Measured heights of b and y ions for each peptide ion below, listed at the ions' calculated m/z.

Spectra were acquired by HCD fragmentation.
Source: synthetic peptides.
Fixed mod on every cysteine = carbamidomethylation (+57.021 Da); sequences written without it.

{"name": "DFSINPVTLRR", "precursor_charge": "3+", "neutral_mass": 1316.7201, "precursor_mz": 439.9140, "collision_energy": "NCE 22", "ms2": [[263.103,8,"b2"],[350.135,2,"b3"],[371.240,4,"y6++"],[428.262,11,"y7++"],[484.804,14,"y8++"],[528.320,100,"y9++"]]}

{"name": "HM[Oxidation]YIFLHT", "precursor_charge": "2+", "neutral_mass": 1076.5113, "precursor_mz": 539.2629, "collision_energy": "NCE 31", "ms2": [[257.124,100,"y2"],[285.102,53,"b2"],[370.208,17,"y3"],[448.165,19,"b3"],[479.734,17,"b7++"],[517.277,20,"y4"],[561.249,32,"b4"],[708.317,83,"b5"],[793.424,51,"y6"],[821.401,98,"b6"],[940.460,23,"y7"]]}

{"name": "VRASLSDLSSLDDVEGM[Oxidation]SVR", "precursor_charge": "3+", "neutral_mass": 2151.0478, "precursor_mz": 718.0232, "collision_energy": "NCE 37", "ms2": [[175.119,12,"y1"],[256.177,3,"b2"],[274.187,4,"y2"],[361.219,8,"y3"],[365.198,5,"b7++"],[414.246,4,"b4"],[421.740,2,"b8++"],[465.256,3,"b9++"],[508.255,2,"y4"],[527.330,7,"b5"],[565.276,22,"y5"],[614.362,6,"b6"],[694.319,25,"y6"],[729.389,100,"b7"],[793.387,8,"y7"],[794.397,3,"b15++"],[842.473,17,"b8"],[908.414,8,"y8"],[929.505,12,"b9"],[1016.537,13,"b10"],[1023.441,14,"y9"],[1129.621,2,"b11"],[1136.525,2,"y10"],[1223.557,2,"y11"],[1244.648,3,"b12"],[1359.675,10,"b13"]]}

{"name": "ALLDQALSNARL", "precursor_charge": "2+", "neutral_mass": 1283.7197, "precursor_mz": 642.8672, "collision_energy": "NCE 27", "ms2": [[185.128,78,"b2"],[288.203,10,"y2"],[298.213,24,"b3"],[359.240,11,"y3"],[413.239,21,"b4"],[436.751,10,"y8++"],[473.283,24,"y4"],[494.265,5,"y9++"],[541.298,19,"b5"],[550.807,27,"y10++"],[560.315,100,"y5"],[577.320,9,"b11++"],[607.349,7,"y11++"],[612.335,30,"b6"],[673.399,86,"y6"],[725.419,9,"b7"],[744.436,76,"y7"],[812.451,2,"b8"],[872.495,41,"y8"],[987.522,79,"y9"],[997.531,2,"b10"],[1100.606,37,"y10"]]}

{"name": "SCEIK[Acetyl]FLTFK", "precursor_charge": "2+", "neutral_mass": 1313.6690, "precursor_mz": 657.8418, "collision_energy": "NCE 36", "ms2": [[147.113,26,"y1"],[248.070,64,"b2"],[294.181,37,"y2"],[377.113,46,"b3"],[395.229,100,"y3"],[413.247,22,"y6++"],[469.789,2,"y7++"],[490.197,6,"b4"],[508.313,33,"y4"],[655.381,48,"y5"],[660.302,2,"b5"],[825.487,48,"y6"],[938.571,26,"y7"],[1067.614,26,"y8"]]}

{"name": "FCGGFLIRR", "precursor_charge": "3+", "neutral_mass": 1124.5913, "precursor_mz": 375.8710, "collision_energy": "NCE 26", "ms2": [[175.119,7,"y1"],[308.106,3,"b2"],[352.732,1,"y5++"],[381.243,3,"y6++"],[409.753,85,"y7++"],[489.769,100,"y8++"]]}

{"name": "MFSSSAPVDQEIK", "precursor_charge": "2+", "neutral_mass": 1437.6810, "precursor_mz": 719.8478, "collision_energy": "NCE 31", "ms2": [[147.113,5,"y1"],[260.197,5,"y2"],[279.116,34,"b2"],[366.148,14,"b3"],[389.239,3,"y3"],[414.727,8,"y7++"],[450.245,1,"y8++"],[517.298,13,"y4"],[540.212,2,"b5"],[611.249,2,"b6"],[632.325,15,"y5"],[654.328,2,"y12++"],[731.393,4,"y6"],[828.446,100,"y7"],[899.483,27,"y8"],[986.515,24,"y9"],[1073.547,20,"y10"],[1160.579,51,"y11"],[1307.648,4,"y12"]]}